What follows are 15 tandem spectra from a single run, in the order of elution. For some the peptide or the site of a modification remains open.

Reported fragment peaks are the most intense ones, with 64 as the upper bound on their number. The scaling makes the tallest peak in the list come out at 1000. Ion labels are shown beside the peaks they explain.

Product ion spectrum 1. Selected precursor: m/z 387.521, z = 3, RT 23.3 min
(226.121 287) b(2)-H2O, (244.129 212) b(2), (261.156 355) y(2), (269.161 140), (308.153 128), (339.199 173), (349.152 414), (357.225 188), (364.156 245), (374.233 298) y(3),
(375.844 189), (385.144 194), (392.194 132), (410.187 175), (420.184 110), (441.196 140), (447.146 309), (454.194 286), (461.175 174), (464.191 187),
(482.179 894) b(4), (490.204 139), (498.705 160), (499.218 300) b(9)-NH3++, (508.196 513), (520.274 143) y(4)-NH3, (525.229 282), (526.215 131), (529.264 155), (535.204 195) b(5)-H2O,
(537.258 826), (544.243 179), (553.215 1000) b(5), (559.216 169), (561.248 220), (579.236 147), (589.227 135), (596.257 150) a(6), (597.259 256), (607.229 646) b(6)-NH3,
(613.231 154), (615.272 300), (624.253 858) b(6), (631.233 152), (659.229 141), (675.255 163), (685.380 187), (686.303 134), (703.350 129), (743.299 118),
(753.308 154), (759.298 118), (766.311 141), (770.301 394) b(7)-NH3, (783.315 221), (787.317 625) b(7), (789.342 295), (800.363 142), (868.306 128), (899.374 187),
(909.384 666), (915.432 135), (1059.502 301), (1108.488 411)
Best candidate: KDVDAAYLNK plus an aluminium ion in place of three protons (+23.958 Da), site not determined, probability 90%
From protein: Keratin, type II cytoskeletal 4 (KRT4, P19013)

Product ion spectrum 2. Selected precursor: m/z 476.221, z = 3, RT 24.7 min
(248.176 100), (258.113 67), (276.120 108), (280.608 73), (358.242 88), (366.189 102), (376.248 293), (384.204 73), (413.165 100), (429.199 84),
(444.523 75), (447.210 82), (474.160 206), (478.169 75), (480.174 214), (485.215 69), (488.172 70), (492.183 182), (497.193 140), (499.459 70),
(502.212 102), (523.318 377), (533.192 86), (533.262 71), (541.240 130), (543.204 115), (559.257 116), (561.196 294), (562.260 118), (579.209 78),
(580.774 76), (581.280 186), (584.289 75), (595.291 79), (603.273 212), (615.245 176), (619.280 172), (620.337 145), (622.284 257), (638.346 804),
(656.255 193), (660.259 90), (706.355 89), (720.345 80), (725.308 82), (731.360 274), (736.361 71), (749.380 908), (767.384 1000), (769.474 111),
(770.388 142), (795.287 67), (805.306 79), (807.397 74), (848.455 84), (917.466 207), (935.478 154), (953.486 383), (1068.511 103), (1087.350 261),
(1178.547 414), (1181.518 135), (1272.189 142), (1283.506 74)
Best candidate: no confident match

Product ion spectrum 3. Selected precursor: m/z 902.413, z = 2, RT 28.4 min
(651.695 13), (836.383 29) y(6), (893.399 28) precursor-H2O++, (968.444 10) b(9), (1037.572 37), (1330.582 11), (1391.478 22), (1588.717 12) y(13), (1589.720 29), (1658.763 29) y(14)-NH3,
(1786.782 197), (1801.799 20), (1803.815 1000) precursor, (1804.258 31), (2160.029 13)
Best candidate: QSPASPERDYSP(ox)YYK, probability 35%

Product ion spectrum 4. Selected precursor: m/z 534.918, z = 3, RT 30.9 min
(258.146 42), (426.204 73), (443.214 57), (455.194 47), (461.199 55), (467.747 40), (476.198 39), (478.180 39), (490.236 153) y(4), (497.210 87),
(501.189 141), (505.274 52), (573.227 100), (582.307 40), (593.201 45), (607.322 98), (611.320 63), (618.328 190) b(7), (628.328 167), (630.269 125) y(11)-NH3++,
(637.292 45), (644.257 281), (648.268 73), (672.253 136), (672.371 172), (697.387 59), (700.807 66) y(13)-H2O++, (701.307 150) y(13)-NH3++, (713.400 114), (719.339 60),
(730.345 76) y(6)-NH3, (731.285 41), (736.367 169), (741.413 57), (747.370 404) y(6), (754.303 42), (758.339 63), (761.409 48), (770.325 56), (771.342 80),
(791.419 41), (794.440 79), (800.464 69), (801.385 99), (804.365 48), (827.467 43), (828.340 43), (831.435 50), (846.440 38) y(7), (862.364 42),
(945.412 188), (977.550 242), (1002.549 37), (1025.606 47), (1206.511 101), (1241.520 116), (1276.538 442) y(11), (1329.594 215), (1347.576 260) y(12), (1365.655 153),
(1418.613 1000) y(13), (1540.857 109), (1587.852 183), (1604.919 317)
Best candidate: ALAAAGYDVEKNNSR with an aluminium ion in place of three protons (+23.958 Da); the site is not settled, probability 90%

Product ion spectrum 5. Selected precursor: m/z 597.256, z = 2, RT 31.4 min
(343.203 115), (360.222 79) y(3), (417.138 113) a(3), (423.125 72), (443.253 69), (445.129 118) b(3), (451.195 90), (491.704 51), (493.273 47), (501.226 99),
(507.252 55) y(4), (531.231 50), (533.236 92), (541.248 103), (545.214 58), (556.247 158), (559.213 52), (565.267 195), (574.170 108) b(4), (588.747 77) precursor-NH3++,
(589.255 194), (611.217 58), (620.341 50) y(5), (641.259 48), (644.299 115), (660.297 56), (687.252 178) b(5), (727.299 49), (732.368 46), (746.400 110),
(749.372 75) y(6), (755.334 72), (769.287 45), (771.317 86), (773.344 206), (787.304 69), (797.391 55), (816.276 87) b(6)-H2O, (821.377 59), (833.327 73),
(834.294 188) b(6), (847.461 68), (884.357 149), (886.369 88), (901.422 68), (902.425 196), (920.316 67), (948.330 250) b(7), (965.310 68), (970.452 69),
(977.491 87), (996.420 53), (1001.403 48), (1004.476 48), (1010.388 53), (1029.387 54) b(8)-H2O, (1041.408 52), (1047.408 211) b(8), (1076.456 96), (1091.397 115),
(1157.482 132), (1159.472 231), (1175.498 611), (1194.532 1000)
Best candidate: EYQELM(ox)NVK + an aluminium ion in place of three protons (+23.958 Da) (site open), probability 90%

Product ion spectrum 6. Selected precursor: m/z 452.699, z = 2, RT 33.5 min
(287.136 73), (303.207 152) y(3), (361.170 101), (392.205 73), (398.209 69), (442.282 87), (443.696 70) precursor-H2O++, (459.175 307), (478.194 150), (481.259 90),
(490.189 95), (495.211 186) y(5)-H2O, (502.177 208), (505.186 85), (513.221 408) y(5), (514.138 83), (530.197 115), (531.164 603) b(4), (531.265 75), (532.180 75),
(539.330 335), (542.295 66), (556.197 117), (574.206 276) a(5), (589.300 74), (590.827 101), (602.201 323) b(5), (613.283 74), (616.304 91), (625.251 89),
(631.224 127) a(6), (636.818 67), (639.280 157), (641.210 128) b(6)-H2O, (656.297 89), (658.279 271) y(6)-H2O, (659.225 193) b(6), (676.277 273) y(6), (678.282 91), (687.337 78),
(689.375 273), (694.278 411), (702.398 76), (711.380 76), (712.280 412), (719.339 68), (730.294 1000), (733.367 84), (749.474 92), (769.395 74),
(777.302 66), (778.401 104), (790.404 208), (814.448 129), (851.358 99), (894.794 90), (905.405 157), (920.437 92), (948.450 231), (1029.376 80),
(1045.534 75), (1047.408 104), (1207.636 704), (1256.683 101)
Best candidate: DLYDAGVK and an aluminium ion in place of three protons (+23.958 Da), position not fixed by the fragments, probability 90%

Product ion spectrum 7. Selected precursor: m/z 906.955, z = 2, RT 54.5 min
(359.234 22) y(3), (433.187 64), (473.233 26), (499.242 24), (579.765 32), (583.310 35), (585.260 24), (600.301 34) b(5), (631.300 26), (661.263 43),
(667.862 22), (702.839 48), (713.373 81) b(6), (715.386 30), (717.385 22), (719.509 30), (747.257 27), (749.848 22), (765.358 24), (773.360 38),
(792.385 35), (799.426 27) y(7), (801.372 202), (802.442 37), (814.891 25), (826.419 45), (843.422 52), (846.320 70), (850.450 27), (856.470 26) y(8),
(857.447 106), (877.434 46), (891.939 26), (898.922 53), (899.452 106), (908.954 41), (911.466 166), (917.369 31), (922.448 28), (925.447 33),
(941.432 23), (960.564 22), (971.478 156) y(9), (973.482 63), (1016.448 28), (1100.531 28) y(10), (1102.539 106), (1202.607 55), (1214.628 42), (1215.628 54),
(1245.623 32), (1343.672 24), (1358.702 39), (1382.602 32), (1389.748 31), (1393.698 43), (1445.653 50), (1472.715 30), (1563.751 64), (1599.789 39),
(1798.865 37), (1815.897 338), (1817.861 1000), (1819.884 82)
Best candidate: TLQEQLEN(deam)GPNTQLAR, probability 50%; else TLQEQLENGPN(deam)TQLAR, probability 5%
The peaks do not settle the modification site.

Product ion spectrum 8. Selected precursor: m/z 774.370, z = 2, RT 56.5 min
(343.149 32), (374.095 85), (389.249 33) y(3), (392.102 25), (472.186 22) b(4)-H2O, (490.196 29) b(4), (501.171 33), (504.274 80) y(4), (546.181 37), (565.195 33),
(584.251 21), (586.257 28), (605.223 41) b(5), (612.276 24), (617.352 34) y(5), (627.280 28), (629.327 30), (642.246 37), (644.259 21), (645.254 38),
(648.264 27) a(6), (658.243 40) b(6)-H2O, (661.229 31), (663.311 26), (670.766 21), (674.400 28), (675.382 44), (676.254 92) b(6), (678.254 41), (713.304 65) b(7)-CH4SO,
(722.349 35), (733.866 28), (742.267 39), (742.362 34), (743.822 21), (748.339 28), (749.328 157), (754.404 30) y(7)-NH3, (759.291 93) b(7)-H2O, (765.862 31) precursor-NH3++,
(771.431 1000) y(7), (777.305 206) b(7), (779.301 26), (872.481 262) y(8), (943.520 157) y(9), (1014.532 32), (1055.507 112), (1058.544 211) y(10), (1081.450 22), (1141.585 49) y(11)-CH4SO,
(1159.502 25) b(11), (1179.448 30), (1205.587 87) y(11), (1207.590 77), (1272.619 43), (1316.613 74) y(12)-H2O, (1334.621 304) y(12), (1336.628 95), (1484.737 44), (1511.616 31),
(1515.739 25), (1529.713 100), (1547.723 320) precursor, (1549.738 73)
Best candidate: NVEM(ox)DATPGIDLTR, probability 99%
Chemical formula: C63H106N18O25S; Calculated mass: 1546.7297 Da; Matched intensity: 66%; From protein: Keratin, type I cytoskeletal 13 (KRT13, P13646); Peptide ends: one end was not made by the enzyme

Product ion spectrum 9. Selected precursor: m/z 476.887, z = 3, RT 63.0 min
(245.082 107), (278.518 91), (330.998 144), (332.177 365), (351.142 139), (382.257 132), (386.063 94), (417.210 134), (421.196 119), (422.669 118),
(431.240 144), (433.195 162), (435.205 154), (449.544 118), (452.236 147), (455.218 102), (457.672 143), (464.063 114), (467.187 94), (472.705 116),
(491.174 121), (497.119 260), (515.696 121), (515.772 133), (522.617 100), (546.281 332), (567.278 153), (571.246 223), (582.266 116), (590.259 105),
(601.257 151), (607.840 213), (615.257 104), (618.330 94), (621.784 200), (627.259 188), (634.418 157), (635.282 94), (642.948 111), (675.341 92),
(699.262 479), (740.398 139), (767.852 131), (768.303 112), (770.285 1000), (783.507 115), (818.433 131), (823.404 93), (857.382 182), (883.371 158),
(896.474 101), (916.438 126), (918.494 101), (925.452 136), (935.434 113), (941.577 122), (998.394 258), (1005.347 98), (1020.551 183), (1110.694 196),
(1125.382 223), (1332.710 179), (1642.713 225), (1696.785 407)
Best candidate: not identified

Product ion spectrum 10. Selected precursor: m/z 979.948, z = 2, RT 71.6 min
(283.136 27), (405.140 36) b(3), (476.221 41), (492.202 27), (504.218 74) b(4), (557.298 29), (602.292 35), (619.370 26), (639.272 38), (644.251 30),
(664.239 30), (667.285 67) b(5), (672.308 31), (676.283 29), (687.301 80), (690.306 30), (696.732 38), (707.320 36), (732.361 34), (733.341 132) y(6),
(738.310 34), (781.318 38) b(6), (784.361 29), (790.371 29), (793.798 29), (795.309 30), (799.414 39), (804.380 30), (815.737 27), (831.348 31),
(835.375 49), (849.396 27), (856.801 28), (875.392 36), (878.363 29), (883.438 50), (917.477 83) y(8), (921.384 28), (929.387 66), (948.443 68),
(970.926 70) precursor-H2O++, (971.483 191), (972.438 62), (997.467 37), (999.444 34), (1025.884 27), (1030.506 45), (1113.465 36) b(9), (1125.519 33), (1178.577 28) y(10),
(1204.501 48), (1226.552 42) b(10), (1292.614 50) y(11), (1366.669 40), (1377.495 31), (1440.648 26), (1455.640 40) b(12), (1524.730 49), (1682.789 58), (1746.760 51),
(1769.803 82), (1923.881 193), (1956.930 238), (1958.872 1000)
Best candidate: M(ox)QEVYNFNAINN(deam)SEIR, probability 55%; else M(ox)QEVYNFNAIN(deam)NSEIR, probability 35%
The peaks do not settle the modification site.
From protein: Leukotriene A-4 hydrolase (LTA4H, P09960)

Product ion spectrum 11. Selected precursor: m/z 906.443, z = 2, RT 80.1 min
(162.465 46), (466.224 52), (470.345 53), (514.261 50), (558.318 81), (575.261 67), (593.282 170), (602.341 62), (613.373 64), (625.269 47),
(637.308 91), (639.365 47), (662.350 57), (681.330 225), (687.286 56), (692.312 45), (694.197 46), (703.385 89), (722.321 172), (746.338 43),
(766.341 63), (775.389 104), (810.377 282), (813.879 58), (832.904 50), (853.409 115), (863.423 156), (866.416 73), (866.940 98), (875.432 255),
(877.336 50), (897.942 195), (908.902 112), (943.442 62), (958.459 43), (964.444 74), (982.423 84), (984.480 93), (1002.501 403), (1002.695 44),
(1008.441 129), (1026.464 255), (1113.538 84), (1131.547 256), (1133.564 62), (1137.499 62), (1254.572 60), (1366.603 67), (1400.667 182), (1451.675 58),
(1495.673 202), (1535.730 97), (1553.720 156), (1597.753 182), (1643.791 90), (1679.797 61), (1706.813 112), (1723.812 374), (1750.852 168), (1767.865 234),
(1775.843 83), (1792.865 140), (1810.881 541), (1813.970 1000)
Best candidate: no reliable match

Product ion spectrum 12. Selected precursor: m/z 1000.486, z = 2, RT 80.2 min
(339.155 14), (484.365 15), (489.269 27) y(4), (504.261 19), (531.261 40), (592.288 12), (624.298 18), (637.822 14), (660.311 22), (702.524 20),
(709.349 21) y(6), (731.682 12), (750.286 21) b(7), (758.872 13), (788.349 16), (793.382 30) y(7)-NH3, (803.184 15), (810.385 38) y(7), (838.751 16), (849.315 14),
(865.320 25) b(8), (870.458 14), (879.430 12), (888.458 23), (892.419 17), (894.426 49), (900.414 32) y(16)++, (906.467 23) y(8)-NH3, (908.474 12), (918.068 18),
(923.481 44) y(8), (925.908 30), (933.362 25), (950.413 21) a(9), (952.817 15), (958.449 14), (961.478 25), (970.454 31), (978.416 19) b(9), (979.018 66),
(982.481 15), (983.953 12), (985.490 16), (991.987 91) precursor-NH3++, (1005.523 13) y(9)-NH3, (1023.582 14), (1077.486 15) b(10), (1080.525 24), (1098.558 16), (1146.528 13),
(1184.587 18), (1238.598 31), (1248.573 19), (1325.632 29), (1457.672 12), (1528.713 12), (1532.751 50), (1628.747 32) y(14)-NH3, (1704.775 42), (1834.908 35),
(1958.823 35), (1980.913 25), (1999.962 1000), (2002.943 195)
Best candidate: SLPGQNEDLVLTGYQVDK and an aluminium ion in place of three protons (+23.958 Da), position not fixed by the fragments, probability 40%

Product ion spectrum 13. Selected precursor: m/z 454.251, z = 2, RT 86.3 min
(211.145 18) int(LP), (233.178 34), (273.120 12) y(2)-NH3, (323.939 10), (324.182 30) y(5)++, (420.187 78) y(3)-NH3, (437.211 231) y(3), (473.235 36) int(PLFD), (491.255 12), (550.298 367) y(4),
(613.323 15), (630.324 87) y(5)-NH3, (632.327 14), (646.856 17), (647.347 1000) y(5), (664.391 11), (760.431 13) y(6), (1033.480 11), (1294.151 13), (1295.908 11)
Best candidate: FLPLFDR, probability 85%
Chemical formula: C45H66N10O10; Calculated mass: 906.4963 Da; Matched intensity: 93%

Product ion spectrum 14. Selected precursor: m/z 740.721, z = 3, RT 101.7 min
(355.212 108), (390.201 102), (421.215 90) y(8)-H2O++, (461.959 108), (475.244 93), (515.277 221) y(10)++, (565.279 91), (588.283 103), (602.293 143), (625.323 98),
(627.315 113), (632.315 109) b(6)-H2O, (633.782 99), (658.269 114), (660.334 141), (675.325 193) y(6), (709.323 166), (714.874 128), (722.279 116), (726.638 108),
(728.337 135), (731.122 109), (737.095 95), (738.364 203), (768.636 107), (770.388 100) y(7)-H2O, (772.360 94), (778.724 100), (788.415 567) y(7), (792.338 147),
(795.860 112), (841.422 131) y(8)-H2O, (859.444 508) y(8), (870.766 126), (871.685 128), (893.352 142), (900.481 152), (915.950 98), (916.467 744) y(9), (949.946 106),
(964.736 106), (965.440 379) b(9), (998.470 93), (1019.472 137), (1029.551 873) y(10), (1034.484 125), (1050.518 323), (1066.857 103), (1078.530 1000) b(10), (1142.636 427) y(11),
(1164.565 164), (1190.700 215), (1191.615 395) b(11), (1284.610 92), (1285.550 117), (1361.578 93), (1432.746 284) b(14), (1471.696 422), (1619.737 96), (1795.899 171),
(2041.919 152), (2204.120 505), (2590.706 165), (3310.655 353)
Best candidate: GHLDNISNNLLIGAINIEN(deam)GK, probability 75%; else GHLDNISNNLLIGAIN(deam)IENGK, probability 15%
The peaks do not settle the modification site.
From protein: Aconitate hydratase, mitochondrial (ACO2, Q99798)

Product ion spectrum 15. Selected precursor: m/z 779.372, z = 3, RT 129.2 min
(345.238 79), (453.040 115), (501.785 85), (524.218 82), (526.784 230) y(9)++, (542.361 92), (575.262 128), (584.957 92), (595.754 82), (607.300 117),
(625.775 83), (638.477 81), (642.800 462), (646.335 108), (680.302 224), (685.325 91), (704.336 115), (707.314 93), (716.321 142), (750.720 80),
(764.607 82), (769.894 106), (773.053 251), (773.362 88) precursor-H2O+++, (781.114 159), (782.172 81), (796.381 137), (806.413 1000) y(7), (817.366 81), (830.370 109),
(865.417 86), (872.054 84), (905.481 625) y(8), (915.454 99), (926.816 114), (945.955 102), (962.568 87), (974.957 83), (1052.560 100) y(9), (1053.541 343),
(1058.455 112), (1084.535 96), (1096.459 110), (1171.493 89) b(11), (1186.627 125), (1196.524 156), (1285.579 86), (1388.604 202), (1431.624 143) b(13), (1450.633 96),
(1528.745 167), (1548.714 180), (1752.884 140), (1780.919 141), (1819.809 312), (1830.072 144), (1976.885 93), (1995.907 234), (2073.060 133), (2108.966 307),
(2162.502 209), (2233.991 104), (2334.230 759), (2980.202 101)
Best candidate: VEGTEPTTAFNLFVGNLNFNK + an aluminium ion in place of three protons (+23.958 Da) (site open), probability 40%

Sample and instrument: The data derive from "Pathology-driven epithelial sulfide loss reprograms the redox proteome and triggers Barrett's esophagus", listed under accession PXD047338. Sampled organism(s): Homo sapiens. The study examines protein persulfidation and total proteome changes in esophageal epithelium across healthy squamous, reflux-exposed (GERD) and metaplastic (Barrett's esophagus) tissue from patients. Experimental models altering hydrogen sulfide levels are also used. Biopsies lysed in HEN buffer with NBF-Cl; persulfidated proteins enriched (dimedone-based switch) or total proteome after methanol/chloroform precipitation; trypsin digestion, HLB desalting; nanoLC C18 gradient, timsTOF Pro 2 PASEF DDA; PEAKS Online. Recorded for this sample: material: esophageal biopsy. enzyme=trypsin. Acquisition was done on timsTOF Pro 2.